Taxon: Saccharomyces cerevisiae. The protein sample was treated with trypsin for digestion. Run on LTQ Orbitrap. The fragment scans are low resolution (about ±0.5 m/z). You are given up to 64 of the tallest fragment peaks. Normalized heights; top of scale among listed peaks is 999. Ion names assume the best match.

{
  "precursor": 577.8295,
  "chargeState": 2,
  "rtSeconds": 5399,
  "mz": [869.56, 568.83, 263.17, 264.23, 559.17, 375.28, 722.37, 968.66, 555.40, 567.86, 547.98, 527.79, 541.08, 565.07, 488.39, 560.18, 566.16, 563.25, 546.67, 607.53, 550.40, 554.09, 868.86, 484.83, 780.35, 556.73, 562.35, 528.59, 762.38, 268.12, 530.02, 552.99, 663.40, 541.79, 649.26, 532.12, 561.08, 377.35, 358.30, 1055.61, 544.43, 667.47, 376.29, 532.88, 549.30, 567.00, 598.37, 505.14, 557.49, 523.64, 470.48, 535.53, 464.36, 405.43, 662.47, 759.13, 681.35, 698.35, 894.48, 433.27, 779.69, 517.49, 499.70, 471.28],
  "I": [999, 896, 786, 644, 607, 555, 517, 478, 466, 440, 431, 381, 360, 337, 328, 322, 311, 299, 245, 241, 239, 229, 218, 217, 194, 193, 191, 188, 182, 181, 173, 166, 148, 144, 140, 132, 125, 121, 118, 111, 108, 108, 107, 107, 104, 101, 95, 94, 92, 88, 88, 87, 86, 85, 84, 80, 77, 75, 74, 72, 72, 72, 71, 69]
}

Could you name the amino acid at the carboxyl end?
K, lysine.

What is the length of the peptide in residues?
It has 10 residues.

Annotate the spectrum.
607.53 [y5]; 722.37 [y6]; 869.56 [y7]; 968.66 [y8]; 484.83 [y8^2]; 1055.61 [y9]; 433.27 [b4]; 268.12 [b3-H2O]; 405.43 [a4]; 568.83 [precursor-H2O^2]

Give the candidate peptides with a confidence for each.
{"VSVFDLINNK(+6.02)": 0.99}

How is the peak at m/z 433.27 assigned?
The ion b4 accounts for m/z 433.27: the first 4 residues (VSVF), charge 1+.

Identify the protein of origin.
Periodic tryptophan protein 2 (PWP2, P25635), residues 37 to 46.

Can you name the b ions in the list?
b4.